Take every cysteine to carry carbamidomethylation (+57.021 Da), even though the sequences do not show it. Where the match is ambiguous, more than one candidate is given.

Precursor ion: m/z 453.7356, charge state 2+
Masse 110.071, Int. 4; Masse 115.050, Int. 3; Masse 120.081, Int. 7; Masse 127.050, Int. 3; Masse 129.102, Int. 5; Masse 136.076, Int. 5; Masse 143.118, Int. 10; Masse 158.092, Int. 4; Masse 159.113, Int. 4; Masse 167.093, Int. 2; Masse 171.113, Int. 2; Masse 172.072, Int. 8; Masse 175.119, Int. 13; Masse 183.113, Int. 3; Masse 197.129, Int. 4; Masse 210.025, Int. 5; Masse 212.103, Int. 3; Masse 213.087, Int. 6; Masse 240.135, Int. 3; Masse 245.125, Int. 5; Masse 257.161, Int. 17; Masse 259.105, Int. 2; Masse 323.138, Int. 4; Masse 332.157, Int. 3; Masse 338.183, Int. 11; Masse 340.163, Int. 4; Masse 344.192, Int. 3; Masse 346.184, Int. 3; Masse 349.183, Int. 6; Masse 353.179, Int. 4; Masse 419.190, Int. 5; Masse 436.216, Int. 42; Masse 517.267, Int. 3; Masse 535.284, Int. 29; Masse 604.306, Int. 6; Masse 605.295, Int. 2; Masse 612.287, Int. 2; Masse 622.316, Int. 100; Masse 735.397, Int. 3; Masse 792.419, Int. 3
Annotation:
m/z 115.050: b2
m/z 143.118: internal GL-CO
m/z 158.092: y1-NH3
m/z 171.113: internal GL
m/z 172.072: b3
m/z 175.119: y1
m/z 245.125: y2-NH3
m/z 332.157: y3-NH3
m/z 349.183: y3
m/z 419.190: y4-NH3
m/z 436.216: y4
m/z 535.284: y5
m/z 604.306: y6-H2O
m/z 605.295: y6-NH3
m/z 622.316: y6
m/z 735.397: y7
m/z 792.419: y8
Putative peptide: GGGLSVSSSR 99%
PTMs: none
Elemental formula: C35H63N13O15
Calculated monoisotopic mass: 905.4567 Da
Backbone bonds with an ion: 7 of 9
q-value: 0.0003
Source protein: Keratin, type I cytoskeletal 14 (KRT14, P02533)
Location: 47-56
Protein's organism: Homo sapiens
Observed mass: 905.457 Da
Specificity: one end was not made by the enzyme

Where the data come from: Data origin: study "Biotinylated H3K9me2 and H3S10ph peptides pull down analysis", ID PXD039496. Species sampled: Mus musculus. Sample conditions: strain: EGFP-SSC cell line; material: spermatogonial stem cell lysate; treatment: H3K9me2 peptide bait; time: 48 h differentiation co-culture; extract: biotin-streptavidin peptide pull-down, on-bead digest. The peptides result from digestion with trypsin. Measurements were performed with Orbitrap Fusion Lumos as the instrument. Where isotope peaks gave a fragment's charge, it was converted to its singly charged m/z.